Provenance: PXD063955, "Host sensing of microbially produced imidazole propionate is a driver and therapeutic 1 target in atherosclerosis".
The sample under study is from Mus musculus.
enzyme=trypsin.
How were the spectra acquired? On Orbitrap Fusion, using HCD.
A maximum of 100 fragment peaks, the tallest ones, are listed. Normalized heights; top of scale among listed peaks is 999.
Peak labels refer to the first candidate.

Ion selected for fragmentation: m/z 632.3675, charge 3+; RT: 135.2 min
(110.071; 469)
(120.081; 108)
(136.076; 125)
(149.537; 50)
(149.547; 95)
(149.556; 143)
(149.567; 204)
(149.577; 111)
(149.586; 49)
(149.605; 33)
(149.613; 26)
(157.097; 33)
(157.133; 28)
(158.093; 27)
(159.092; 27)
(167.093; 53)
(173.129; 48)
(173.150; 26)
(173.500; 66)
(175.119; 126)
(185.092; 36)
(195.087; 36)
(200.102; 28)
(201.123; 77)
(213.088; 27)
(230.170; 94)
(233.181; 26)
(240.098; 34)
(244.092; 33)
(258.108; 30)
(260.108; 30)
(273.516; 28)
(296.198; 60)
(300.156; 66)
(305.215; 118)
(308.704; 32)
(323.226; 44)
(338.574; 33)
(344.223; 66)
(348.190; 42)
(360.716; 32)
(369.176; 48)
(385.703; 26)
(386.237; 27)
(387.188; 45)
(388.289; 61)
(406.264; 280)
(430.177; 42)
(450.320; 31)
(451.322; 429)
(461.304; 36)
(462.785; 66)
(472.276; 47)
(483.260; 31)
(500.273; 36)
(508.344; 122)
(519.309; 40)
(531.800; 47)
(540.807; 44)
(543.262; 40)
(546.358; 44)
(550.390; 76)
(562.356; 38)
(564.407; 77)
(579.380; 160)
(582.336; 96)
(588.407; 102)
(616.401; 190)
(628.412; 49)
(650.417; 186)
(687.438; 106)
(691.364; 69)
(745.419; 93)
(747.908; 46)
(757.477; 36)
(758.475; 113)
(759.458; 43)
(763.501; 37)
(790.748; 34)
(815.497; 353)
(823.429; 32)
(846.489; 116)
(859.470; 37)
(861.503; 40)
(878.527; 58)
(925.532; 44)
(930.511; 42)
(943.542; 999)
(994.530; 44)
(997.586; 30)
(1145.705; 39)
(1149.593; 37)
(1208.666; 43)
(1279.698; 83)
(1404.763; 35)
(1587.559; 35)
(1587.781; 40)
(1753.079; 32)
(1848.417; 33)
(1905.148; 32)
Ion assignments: imm(H) at 110.071, PS-CO internal at 157.097, y1-NH3+ at 158.093, GH-CO internal at 167.093, y1+ at 175.119, PS internal at 185.092, GH internal at 195.087, AAG internal at 200.102, cleaved tag at 305.215, b1+ at 406.264, PSMN internal at 430.177, y8++ at 472.276, y9-H2O++ at 531.800, y9++ at 540.807, PSMNL internal at 543.262, a3+ at 588.407, b3+ at 616.401, y5+ at 628.412, b4+ at 687.438, b11++ at 691.364, y14++ at 745.419, b12++ at 747.908, b5+ at 758.475, y6+ at 759.458, b6+ at 815.497, y7+ at 846.489, y8-H2O+ at 925.532, y8+ at 943.542, y11+ at 1208.666, y12+ at 1279.698
Rank 1: (tmtpro)-TPIAAGHPSMNLLLR (prob. 99%)
Modified residues: a TMTpro tag on the N-terminus | Monoisotopic mass: 1894.0783 Da | Mass error: +1.2 ppm | Share of listed intensity explained: 48% | Bond coverage: 12 of 14 | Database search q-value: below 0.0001 | Protein: Isocitrate dehydrogenase [NAD] subunit alpha, mitochondrial (Idh3a, Q9D6R2) | Protein positions: 101-115 | Species: Mus musculus | Neutral mass: 1894.081 Da | Residues whose order the peaks leave open: P2-I3